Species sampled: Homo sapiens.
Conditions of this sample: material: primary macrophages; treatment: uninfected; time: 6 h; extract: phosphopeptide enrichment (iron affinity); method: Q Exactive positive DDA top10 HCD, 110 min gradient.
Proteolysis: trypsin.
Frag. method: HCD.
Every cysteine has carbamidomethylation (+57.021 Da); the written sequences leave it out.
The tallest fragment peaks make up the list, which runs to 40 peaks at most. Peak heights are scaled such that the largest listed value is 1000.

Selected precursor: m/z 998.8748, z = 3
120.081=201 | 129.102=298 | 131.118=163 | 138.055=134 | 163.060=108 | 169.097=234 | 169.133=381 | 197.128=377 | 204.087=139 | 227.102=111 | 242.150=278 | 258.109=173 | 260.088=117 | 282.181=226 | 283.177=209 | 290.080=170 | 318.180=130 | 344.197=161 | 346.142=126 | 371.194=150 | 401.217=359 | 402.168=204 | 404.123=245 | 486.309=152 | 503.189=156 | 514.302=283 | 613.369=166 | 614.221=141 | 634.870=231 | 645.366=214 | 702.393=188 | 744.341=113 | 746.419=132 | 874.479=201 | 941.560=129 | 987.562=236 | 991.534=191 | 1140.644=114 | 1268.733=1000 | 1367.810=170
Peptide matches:
* LQCENVQEIPVFGIVPAIIQTPSRGTK - 0.90
PTMs: only the fixed ones
Elemental formula: C133H220N36O40S
Monoisotopic mass: 2993.6008 Da
Order taken from the database: L1-Q2, C3-V6, Q7-I14, P16-I18, P22-K27
Interpreted peaks: 1268.733 -> y12, 401.217 -> internal PVFG, 129.102 -> y1-H2O, 514.302 -> internal PVFGI, 242.150 -> b2, 404.123 -> internal CEN, 987.562 -> y9, 634.870 -> y12++, 282.181 -> internal PAI, 645.366 -> y6, 120.081 -> imm(F), 874.479 -> y8, 1367.810 -> y13, 613.369 -> internal PVFGIV, 344.197 -> internal PVF, 371.194 -> internal QEI, 746.419 -> y7, 318.180 -> internal FGI, 744.341 -> b6